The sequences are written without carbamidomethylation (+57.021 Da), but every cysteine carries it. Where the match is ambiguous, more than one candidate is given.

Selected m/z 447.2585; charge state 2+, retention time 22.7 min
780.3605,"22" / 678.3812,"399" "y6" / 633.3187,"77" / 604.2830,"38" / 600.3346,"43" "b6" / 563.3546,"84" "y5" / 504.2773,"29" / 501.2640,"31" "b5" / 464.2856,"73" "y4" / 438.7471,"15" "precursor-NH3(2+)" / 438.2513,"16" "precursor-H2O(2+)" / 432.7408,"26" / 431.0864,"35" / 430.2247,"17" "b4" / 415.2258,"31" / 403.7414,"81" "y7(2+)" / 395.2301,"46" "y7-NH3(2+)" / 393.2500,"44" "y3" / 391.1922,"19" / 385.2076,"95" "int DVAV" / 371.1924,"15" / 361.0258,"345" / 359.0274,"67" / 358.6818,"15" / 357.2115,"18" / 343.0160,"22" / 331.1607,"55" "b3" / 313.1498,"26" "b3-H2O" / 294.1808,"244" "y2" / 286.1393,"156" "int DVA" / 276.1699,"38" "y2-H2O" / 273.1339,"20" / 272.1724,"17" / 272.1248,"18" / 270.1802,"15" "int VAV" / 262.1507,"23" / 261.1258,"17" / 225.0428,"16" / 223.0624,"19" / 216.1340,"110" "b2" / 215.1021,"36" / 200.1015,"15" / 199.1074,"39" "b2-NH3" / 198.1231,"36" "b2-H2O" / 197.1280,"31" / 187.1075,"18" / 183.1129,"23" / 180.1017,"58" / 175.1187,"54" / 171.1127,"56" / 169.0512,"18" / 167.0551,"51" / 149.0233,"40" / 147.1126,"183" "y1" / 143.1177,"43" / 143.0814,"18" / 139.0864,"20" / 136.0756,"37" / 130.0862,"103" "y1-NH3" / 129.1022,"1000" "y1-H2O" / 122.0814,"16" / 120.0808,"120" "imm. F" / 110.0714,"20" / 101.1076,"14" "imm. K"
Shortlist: {"SKDVAVFK": "high, 99%"}
Modified residues: none
Formula: C41H68N10O12
Monoisotopic mass: 892.5018 Da
Matched intensity: 68%
Backbone bonds with an ion: 7 of 7
Order taken from the database: none

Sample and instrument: The sample comes from Marchantia polymorpha. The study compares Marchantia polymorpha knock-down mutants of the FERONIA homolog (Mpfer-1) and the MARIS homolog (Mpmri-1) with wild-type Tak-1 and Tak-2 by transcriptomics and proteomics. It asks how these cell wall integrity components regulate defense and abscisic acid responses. Sample conditions: run type: fraction series; material: thallus with rhizoids; pooled conditions: Tak-1, Tak-2, Mpfer-1, Mpmri-1; extract: strong cation exchange fractionation; fraction: SCX fraction 7. The protease here was trypsin. Mass spectrometer Q Exactive Plus, fragmentation HCD.